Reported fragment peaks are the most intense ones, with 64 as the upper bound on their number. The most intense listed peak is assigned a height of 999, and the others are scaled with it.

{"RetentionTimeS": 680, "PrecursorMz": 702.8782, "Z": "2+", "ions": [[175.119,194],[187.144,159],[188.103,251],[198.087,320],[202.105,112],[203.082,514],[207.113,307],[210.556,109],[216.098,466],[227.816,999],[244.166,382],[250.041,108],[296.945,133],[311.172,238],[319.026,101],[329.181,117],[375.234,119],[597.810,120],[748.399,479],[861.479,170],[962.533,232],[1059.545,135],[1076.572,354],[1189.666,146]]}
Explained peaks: {"y6": 748.399, "b2": 216.098, "y2": 244.166, "y9": 1076.572, "b2-H2O": 198.087, "a2": 188.103, "b3-H2O": 311.172, "y8": 962.533, "y7": 861.479, "y10": 1189.666, "y9-NH3": 1059.545, "b3": 329.181}
ID: NTLNTLYNNLPK 0.99
Modified residues: none
Intensity explained: 53%
Cleavages seen: 6 of 11
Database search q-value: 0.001
Stretches of unproven order: N1-T2, Y7-L10, P11-K12

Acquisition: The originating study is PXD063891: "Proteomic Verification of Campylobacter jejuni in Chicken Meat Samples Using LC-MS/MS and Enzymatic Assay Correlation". The sample analysed here came from Campylobacter jejuni. Conditions of this sample: material: bacterial colonies isolated from retail chicken meat; medium: selective agar, microaerobic, 37 °C; extract: whole-cell lysate, in-gel trypsin digest. The digesting enzyme was trypsin. Tandem mass spectra were obtained on Orbitrap Exploris 240.